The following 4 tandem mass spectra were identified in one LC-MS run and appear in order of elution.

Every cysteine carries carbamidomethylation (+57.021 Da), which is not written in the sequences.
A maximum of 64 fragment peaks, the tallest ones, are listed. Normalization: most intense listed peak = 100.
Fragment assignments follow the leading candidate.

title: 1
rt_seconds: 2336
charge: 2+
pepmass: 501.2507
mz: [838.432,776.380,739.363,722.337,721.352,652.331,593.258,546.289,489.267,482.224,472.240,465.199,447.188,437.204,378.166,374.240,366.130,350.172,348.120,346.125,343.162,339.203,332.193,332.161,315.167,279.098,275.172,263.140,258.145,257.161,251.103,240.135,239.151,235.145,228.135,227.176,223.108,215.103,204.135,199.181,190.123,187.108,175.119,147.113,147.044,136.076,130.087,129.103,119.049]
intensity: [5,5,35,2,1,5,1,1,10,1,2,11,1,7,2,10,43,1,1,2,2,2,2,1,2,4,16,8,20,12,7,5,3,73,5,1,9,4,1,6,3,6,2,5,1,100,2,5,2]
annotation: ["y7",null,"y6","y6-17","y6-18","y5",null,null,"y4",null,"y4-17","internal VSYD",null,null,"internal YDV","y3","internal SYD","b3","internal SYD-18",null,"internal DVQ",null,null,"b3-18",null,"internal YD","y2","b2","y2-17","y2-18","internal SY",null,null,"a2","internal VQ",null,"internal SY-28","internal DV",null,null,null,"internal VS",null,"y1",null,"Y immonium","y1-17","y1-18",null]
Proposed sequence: YVSYDVQK (confidence 99%)
Neutral mass: 1000.487 Da
Residues the ladder does not order: none

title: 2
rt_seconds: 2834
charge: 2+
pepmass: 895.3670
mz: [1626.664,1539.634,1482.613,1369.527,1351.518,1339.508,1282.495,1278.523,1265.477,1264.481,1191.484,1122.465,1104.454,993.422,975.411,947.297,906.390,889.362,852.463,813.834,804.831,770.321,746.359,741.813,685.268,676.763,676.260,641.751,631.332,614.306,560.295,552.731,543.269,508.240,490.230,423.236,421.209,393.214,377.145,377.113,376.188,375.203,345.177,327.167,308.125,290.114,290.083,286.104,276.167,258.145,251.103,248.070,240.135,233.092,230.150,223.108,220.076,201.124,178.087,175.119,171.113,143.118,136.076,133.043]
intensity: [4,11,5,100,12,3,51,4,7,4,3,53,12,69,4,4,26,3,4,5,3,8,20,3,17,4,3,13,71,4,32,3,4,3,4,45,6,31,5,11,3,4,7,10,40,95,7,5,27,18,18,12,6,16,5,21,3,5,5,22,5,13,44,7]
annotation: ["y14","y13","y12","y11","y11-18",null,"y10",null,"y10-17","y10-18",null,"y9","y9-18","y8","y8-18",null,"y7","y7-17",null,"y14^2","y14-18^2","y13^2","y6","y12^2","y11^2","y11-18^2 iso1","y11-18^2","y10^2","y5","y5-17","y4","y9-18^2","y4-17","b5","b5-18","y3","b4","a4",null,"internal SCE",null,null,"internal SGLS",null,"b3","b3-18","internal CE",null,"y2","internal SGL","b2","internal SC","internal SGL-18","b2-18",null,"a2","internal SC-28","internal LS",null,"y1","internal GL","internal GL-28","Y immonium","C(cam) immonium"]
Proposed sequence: YSGLSCESCDAHFTR (confidence 99%)
Neutral mass: 1788.719 Da
Residues the ladder does not order: none

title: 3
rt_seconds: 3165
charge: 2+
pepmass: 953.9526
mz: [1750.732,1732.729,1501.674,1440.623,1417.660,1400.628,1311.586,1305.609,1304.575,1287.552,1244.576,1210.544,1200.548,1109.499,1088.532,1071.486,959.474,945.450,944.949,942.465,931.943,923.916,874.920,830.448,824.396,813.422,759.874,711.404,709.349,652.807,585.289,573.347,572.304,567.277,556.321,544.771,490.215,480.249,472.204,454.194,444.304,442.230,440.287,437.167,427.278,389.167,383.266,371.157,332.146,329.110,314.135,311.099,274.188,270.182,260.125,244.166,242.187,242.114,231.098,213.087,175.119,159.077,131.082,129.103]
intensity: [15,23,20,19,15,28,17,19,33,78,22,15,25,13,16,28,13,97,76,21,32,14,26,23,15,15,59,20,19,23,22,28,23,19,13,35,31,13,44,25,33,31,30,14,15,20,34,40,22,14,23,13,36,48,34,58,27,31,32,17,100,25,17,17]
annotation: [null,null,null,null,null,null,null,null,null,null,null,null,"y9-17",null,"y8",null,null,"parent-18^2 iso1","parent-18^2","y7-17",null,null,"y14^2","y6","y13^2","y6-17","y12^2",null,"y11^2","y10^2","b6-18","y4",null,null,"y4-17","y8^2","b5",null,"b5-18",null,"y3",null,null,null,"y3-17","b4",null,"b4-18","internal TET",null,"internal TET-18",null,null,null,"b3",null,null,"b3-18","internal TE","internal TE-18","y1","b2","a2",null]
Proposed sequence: SATETLSEEEQEELRR (confidence 99%)
Neutral mass: 1905.891 Da
Residues the ladder does not order: S1-A2, S7-E8, Q11-E12, L14-R15

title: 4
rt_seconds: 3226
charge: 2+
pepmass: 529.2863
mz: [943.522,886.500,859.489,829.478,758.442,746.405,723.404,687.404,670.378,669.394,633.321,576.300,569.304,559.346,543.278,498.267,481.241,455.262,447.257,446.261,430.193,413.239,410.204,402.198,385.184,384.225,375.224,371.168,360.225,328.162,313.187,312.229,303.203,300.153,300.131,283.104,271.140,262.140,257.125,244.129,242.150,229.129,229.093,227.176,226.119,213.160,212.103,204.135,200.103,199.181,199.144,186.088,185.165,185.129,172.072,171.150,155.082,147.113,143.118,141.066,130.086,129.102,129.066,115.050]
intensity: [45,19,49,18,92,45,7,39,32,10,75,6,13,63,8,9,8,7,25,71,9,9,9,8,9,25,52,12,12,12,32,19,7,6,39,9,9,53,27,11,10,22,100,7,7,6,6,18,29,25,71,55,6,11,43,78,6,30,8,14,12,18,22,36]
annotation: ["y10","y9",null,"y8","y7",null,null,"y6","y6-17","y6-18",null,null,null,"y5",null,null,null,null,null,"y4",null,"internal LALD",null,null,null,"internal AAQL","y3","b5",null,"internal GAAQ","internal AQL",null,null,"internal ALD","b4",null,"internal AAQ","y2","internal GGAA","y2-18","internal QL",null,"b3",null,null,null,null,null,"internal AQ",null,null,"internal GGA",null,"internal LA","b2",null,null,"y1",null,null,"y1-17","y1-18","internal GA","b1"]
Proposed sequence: [Carbamyl]-AGGAAQLALDK (confidence 99%)
Neutral mass: 1056.558 Da
Residues the ladder does not order: none

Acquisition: Organism(s): Homo sapiens. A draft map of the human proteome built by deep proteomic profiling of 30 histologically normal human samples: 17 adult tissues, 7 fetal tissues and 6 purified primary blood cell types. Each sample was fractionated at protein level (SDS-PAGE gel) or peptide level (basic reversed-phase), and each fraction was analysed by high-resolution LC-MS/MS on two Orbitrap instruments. Sample conditions: clinical group: histologically normal; time: fetal; material: placenta; extract: basic reversed-phase peptide fractionation; method: basic reversed-phase fractionation, LTQ Orbitrap Elite; fraction: 20. Fragmentation method: HCD.